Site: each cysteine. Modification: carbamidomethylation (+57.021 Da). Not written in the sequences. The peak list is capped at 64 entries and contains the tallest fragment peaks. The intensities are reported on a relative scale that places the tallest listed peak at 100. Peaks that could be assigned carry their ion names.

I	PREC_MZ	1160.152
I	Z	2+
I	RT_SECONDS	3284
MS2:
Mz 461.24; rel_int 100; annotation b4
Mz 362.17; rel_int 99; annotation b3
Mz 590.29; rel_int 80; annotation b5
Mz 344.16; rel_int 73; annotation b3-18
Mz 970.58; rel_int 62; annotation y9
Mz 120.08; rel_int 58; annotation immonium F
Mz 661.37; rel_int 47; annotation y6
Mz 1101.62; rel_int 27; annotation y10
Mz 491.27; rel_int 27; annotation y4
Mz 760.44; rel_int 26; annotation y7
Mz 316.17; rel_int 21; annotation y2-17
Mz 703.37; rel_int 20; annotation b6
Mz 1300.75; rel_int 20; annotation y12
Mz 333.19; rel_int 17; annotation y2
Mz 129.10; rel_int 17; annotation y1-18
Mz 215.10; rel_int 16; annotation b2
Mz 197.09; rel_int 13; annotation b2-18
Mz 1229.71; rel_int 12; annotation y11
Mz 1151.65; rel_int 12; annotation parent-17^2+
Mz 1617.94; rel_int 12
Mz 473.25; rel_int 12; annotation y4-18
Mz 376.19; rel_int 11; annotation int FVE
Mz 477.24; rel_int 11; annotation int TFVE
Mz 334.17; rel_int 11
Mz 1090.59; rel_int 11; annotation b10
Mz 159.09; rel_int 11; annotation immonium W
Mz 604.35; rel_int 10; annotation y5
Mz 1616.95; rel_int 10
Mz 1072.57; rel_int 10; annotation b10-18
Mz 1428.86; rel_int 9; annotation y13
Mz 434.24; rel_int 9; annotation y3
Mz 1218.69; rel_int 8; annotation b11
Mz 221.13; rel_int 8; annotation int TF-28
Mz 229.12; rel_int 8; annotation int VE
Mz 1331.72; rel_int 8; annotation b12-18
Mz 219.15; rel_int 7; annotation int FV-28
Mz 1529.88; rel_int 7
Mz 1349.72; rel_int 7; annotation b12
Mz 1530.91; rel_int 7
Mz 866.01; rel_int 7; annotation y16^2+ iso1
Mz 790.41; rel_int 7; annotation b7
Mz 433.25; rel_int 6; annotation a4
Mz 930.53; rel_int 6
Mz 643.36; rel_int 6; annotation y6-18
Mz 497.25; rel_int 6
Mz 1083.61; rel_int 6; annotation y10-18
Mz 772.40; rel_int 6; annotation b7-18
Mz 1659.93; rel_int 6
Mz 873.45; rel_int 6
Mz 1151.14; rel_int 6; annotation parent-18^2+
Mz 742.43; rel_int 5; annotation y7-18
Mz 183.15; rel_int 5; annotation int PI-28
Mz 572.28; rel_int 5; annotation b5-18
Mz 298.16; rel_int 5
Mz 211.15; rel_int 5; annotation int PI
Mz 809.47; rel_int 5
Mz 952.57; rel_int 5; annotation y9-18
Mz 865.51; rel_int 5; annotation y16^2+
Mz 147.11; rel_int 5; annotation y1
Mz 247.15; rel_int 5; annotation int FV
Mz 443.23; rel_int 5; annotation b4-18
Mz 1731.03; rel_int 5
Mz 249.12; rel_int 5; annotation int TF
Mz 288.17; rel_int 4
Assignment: [+42.0106]-ATFVELSTKAKMPIVGLGTWK
Confidence: confident
Formula: C108H175N25O29S
Theoretical neutral mass: 2318.2708 Da
Intensity explained: 92%
Cleavages seen: 18 of 20
Source protein: Aldo-keto reductase family 1 member B10 (AKR1B10, O60218)

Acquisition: In terms of species, the sample is from Homo sapiens. Proteins were cut into peptides with trypsin. Method used for fragmentation: HCD.